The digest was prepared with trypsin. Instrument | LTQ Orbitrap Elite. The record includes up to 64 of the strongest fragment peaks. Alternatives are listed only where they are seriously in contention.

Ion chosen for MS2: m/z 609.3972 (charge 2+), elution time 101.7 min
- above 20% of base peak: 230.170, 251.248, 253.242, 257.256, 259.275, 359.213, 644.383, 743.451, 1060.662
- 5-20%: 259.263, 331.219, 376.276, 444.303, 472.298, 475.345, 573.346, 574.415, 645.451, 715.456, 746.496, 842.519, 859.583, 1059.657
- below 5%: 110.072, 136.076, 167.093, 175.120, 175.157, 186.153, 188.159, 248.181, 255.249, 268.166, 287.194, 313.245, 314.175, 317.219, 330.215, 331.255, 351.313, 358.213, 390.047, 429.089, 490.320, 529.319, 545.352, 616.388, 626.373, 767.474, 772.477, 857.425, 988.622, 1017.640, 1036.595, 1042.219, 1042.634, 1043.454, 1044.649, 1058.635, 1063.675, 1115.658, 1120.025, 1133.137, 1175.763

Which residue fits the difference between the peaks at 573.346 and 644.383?
Delta = 71.037; match: alanine (A) (residue mass 71.037).

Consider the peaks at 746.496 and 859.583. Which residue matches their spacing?
The peaks are 113.087 apart, matching leucine or isoleucine (L/I) with residue mass 113.084.

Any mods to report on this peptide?
Reportable modification: yes; a TMT 6/10/11-plex tag on the N-terminus and a TMT 6/10/11-plex tag on K7.

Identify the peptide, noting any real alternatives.
[+229.1629]-ELTAVVK[+229.1629] - 99%

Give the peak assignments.
ion	m/z
whole tag	230.170
a_1	331.219
b_1	359.213
y_1	376.276
a_2	444.303
b_2	472.298
y_2	475.345
a_3	545.352
b_3	573.346
y_3	574.415
a_4	616.388
b_4-H2O	626.373
b_4	644.383
y_4	645.451
a_5	715.456
b_5	743.451
y_5	746.496
b_6	842.519
y_6	859.583

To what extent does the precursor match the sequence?
The computed m/z is 609.3971; the error is therefore +0.1 ppm.

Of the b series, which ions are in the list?
b1, b2, b3, b4, b5 and b6.

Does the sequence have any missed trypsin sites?
None.